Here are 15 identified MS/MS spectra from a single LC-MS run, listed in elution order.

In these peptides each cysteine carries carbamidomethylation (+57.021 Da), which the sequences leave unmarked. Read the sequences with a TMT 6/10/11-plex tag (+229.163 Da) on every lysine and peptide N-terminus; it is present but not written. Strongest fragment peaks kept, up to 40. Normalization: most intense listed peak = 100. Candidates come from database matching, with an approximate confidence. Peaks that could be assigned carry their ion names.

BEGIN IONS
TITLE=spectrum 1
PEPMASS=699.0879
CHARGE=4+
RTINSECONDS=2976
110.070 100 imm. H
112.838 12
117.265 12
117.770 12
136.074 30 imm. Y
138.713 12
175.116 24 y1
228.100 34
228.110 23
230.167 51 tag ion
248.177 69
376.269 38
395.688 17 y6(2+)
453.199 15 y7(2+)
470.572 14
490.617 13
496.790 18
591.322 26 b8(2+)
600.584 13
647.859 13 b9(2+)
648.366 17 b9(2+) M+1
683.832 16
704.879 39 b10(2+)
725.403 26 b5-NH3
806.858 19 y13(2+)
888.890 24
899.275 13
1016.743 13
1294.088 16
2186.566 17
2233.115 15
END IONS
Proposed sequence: GRGLEYLYLNVHDEDRDDQTR
Confidence: highly likely, 90%
Mass error: -16.3 ppm | Matched intensity: 50% | Bond coverage: 6 of 20 | Protein match: Cytoplasmic dynein 1 light intermediate chain 1 (Dync1li1, Q8R1Q8) | Position in protein: 96-116 | Organism: Mus musculus | Residues whose order the peaks leave open: G1-Y8, V11-E14, R16-T20

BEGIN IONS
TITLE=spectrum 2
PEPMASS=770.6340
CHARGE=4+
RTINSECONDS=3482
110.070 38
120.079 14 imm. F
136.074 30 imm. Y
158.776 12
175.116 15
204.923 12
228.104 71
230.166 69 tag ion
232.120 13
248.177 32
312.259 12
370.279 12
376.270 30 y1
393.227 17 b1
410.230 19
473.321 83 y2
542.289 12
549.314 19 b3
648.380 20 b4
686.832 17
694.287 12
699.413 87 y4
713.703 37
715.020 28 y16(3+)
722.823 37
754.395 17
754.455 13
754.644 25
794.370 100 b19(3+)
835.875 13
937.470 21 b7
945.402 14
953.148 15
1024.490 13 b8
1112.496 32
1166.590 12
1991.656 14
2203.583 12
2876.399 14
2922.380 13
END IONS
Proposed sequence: YVGVSSDSVGGFRYNERYDPEPK
Confidence: highly likely, 90%
Mass error: -12.4 ppm | Matched intensity: 49% | Bond coverage: 8 of 22 | Protein match: Clathrin interactor 1 (Clint1, Q99KN9) | Position in protein: 167-189 | Organism: Mus musculus | Residues whose order the peaks leave open: V2-G3, S5-D7, V9-D19, P20-E21

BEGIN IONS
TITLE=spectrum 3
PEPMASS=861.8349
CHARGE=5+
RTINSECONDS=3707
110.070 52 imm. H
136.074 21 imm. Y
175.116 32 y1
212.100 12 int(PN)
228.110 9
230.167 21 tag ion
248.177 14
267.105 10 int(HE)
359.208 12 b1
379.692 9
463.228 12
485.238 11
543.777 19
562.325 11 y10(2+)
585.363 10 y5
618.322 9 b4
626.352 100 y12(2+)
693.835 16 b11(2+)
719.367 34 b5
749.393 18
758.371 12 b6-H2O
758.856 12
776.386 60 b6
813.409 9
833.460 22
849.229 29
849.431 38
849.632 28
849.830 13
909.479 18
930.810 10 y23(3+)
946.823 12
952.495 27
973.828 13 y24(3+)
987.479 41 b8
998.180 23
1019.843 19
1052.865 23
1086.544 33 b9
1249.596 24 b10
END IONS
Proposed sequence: ETTGTGPNVYHENDTIAKYEIM[+15.9949]DGAPVRGESIPIR
Confidence: highly likely, 90%
Mass error: -9.5 ppm | Matched intensity: 59% | Bond coverage: 13 of 34 | Protein match: Vacuolar protein sorting-associated protein 26B (Vps26b, Q8C0E2) | Position in protein: 213-247 | Organism: Mus musculus | Residues whose order the peaks leave open: T2-G4, P7-N8, N13-D23, G24-A25, P26-E30, S31-I34

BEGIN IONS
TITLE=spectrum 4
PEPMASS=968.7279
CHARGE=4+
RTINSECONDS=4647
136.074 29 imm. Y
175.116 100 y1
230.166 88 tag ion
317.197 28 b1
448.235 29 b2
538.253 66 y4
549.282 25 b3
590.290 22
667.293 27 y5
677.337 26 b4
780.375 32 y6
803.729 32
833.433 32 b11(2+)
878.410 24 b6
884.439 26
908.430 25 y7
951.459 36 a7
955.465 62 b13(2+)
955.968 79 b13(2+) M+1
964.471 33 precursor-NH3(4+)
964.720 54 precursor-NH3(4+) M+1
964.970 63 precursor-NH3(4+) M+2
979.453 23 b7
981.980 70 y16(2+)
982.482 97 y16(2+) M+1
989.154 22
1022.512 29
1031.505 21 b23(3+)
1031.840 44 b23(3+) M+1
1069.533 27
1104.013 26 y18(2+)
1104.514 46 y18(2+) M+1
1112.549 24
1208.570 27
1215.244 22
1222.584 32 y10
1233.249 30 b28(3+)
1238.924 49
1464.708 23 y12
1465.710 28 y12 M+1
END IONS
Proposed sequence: SMTQSNTLTKDEDVQRDLENSLQIEAYER
Confidence: almost certain, 99%
Mass error: -12.5 ppm | Matched intensity: 82% | Bond coverage: 15 of 28 | Protein match: Serine/threonine-protein kinase MRCK beta (Cdc42bpb, Q7TT50) | Position in protein: 417-445 | Organism: Mus musculus | Residues whose order the peaks leave open: S5-N6, L8-D11, E12-D13, V14-D17, L18-E19, N20-L22, A26-E28

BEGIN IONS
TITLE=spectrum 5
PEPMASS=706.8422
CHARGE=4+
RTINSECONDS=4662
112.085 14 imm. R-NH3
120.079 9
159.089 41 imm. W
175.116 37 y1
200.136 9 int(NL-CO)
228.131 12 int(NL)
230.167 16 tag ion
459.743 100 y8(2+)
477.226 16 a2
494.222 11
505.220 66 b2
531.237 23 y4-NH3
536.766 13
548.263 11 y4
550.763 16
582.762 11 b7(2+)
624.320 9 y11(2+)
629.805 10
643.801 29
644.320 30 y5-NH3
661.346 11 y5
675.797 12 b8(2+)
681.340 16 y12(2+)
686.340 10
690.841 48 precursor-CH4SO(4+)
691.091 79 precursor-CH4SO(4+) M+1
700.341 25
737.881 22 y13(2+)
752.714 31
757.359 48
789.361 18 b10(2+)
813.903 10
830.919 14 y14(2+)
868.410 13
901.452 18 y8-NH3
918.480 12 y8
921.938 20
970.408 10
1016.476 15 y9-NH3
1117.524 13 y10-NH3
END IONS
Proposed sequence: CDM[+15.9949]RENLWLNLTDGSILCGRR
Confidence: highly likely, 90%
Mass error: -13.6 ppm | Matched intensity: 73% | Bond coverage: 9 of 20 | Protein match: Ubiquitin carboxyl-terminal hydrolase 5 (Usp5, P56399) | Position in protein: 202-222 | Organism: Mus musculus | Residues whose order the peaks leave open: C1-D2, M3-L7, L11-D13, G14-I16, C18-R20

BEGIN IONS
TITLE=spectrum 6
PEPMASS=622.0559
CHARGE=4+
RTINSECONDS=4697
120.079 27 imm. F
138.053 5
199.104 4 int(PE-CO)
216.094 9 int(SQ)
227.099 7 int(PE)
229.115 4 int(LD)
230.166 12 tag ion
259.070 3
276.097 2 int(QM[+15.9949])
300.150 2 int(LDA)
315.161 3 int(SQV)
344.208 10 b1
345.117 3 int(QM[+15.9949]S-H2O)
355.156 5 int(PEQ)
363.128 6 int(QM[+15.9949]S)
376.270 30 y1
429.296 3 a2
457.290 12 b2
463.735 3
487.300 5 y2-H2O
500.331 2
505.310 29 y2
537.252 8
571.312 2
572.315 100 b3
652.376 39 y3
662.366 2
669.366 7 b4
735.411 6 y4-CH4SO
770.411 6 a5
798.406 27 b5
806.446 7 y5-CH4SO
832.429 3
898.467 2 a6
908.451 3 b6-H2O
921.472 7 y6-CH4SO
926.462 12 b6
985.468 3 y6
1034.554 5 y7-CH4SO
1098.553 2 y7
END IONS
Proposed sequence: NLDPEQM[+15.9949]SQVLDAM[+15.9949]FEK
Confidence: almost certain, 99%
Mass error: -13.5 ppm | Matched intensity: 93% | Bond coverage: 11 of 16 | Protein match: cAMP-dependent protein kinase type II-beta regulatory subunit (Prkar2b, P31324) | Position in protein: 155-171 | Organism: Mus musculus | Residues whose order the peaks leave open: M7-V10, D12-M14

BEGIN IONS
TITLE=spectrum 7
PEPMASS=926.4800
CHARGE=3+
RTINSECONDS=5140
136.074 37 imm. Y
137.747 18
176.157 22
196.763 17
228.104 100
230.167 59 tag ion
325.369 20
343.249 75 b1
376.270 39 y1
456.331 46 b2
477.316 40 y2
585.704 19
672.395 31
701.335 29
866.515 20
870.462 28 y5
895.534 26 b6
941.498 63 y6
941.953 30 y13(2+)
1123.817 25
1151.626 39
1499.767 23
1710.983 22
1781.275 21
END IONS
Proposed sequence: LLPLNDCRYALYDATYETK
Confidence: highly likely, 90%
Mass error: -11.9 ppm | Matched intensity: 52% | Bond coverage: 7 of 18 | Protein match: Cofilin-2 (Cfl2, P45591) | Position in protein: 74-92 | Organism: Mus musculus | Residues whose order the peaks leave open: P3-D6, C7-D13, T15-E17

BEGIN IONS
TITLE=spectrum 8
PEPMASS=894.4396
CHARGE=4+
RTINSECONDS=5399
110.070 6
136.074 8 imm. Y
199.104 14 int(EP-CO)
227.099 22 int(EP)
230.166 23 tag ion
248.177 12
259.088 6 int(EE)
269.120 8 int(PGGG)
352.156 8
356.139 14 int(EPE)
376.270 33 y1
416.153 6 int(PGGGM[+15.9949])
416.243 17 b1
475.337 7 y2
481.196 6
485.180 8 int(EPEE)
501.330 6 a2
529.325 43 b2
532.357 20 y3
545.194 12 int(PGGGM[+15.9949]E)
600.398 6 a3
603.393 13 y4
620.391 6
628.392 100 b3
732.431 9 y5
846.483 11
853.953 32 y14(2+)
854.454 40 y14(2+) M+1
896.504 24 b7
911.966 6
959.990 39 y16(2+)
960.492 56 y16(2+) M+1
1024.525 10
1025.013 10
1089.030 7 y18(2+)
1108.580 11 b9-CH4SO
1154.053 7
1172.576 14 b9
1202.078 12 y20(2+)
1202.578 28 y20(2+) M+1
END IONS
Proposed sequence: WIVPGGGM[+15.9949]EPEEEPDGAAVREVYEEAGVK
Confidence: almost certain, 99%
Mass error: -11.5 ppm | Matched intensity: 88% | Bond coverage: 13 of 28 | Protein match: Diphosphoinositol polyphosphate phosphohydrolase 3-alpha (Nudt10, P0C027) | Position in protein: 45-73 | Organism: Mus musculus | Residues whose order the peaks leave open: P4-G7, M8-E9, P10-E11, P14-D15, G16-E24

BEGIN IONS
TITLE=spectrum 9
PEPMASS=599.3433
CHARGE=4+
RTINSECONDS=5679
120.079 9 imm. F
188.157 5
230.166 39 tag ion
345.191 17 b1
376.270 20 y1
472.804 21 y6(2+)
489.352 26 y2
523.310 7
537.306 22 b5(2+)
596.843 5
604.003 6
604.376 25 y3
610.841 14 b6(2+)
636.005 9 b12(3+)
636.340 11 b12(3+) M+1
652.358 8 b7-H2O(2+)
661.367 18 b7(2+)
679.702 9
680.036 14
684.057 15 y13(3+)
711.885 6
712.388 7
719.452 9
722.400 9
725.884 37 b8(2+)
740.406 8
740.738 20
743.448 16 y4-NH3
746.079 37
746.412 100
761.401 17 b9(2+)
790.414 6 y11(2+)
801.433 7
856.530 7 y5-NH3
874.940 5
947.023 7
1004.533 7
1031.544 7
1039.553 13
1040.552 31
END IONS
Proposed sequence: DLKEEFTEALRDLK
Confidence: almost certain, 99%
Mass error: -13.9 ppm | Matched intensity: 52% | Bond coverage: 10 of 13 | Protein match: Tripeptidyl-peptidase 2 (Tpp2, Q64514) | Position in protein: 1029-1042 | Organism: Mus musculus | Residues whose order the peaks leave open: L2-K3, L10-R11

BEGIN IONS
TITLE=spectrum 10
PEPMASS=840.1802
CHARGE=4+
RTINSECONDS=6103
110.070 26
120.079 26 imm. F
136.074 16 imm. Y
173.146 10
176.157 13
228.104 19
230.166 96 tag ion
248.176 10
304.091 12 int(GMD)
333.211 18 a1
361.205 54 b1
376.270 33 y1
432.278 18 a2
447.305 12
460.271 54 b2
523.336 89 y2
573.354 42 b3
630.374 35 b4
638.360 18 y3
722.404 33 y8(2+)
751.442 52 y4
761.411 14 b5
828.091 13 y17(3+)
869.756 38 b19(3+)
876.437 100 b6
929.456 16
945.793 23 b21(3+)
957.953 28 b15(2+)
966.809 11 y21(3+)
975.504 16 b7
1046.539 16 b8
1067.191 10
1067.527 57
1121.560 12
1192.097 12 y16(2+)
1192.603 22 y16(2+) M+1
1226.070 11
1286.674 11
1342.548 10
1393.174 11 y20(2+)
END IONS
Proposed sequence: MVIGMDVAASEFYRDGKYDLDFK
Confidence: almost certain, 99%
Mass error: -14.2 ppm | Matched intensity: 81% | Bond coverage: 13 of 22 | Protein match: Gamma-enolase (Eno2, P17183) | Position in protein: 240-262 | Organism: Mus musculus | Residues whose order the peaks leave open: A9-D15, G16-D19

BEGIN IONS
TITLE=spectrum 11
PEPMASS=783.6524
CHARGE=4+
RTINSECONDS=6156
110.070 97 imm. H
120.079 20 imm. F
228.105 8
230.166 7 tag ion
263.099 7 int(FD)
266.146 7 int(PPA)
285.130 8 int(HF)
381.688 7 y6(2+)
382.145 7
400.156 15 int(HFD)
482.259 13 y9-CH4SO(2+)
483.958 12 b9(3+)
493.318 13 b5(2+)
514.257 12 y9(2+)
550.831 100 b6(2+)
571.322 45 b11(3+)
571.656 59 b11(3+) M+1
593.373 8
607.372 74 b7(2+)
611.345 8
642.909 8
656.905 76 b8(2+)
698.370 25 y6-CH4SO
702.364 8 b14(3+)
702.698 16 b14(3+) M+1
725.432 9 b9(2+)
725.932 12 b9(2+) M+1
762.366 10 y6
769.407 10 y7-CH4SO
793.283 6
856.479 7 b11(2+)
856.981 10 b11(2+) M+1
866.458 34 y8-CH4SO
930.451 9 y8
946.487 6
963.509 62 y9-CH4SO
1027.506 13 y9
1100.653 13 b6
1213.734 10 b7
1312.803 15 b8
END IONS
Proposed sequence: KLGIDDLVHFDFMDPPAPETLM[+15.9949]R
Confidence: highly likely, 90%
Mass error: -13.8 ppm | Matched intensity: 94% | Bond coverage: 9 of 22 | Protein match: ATP-dependent RNA helicase DHX15 (Dhx15, O35286) | Position in protein: 516-538 | Organism: Mus musculus | Residues whose order the peaks leave open: K1-D5, F10-D11, F12-D14, P16-A17, P18-R23

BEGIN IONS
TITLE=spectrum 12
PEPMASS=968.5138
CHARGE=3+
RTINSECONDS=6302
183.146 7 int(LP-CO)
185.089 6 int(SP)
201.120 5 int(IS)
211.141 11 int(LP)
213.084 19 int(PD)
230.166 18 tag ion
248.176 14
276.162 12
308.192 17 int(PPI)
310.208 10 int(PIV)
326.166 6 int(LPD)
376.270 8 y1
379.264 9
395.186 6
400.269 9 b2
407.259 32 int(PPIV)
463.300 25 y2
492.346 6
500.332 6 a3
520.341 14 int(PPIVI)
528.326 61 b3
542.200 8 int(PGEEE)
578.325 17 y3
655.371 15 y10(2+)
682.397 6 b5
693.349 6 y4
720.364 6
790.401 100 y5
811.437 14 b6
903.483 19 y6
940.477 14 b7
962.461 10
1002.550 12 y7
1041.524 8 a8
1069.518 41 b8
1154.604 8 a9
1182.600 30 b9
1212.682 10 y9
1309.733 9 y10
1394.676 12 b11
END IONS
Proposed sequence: GLQPGEEELPDISPPIVIPDDSK
Confidence: almost certain, 99%
Mass error: -13.3 ppm | Matched intensity: 90% | Bond coverage: 17 of 22 | Protein match: Ubiquitin carboxyl-terminal hydrolase 13 (Usp13, Q5BKP2) | Position in protein: 616-638 | Organism: Mus musculus | Residues whose order the peaks leave open: G1-L2, P4-G5, P10-D11, I12-S13, P15-I16

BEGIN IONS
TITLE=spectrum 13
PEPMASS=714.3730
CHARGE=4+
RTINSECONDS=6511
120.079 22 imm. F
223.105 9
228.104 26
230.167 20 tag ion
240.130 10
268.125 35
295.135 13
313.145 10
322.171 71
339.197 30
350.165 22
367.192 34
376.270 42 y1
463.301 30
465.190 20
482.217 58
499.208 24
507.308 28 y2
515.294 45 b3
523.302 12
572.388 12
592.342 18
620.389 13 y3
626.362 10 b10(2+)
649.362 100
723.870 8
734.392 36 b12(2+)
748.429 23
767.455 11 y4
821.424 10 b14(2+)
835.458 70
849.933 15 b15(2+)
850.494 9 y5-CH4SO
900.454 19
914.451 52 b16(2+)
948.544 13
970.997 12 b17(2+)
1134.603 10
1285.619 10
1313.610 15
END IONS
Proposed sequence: GLDPERIIGATDSSGELM[+15.9949]FLMK
Confidence: almost certain, 99%
Mass error: -13.8 ppm | Matched intensity: 32% | Bond coverage: 11 of 21 | Protein match: Chromobox protein homolog 3 (Cbx3, P23198) | Position in protein: 120-141 | Organism: Mus musculus | Residues whose order the peaks leave open: G1-D3, P4-A10, T11-D12

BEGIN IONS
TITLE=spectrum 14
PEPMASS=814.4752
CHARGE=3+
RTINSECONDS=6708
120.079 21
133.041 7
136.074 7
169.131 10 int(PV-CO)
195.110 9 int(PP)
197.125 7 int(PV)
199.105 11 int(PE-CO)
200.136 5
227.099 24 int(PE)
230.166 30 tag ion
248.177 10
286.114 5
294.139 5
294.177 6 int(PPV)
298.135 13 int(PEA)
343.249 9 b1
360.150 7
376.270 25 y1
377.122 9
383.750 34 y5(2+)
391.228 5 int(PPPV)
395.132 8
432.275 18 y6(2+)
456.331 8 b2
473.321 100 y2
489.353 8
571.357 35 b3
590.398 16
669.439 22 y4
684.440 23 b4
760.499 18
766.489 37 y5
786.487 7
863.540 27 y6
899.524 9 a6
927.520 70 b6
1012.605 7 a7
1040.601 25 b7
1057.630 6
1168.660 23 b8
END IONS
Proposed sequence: LLDLENIQIPEAPPPVPK
Confidence: almost certain, 99%
Mass error: -12.7 ppm | Matched intensity: 81% | Bond coverage: 12 of 17 | Protein match: Engulfment and cell motility protein 2 (Elmo2, Q8BHL5) | Position in protein: 703-720 | Organism: Mus musculus | Residues whose order the peaks leave open: E5-N6, I9-A12, P15-V16

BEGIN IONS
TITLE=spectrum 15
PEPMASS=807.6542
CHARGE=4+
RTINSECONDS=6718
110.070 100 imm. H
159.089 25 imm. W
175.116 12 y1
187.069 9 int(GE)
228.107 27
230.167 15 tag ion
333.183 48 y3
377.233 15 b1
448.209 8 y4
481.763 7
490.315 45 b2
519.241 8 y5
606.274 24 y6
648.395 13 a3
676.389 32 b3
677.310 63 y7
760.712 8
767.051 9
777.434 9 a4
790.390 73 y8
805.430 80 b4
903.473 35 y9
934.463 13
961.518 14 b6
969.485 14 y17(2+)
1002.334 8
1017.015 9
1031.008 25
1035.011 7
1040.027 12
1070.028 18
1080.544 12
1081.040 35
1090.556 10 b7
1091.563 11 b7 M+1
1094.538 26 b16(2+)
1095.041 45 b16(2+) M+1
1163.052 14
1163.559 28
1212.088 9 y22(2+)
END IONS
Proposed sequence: FLWEVGEAEAWVREQQHLLASADTGR
Confidence: almost certain, 99%
Mass error: -15.0 ppm | Matched intensity: 76% | Bond coverage: 16 of 25 | Protein match: Spectrin beta chain (Sptbn2, Q68FG2) | Position in protein: 646-671 | Organism: Mus musculus | Residues whose order the peaks leave open: V5-G6, A8-E9, A10-Q16, T24-G25

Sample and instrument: The sample comes from Mus musculus. Experimental condition: run type: fraction series; material: striatum; mixed conditions: vehicle + L-dopa and sitagliptin + L-dopa; fraction: fraction 11. Digestion enzyme: trypsin. Which instrument and fragmentation? Orbitrap Exploris 240 and HCD.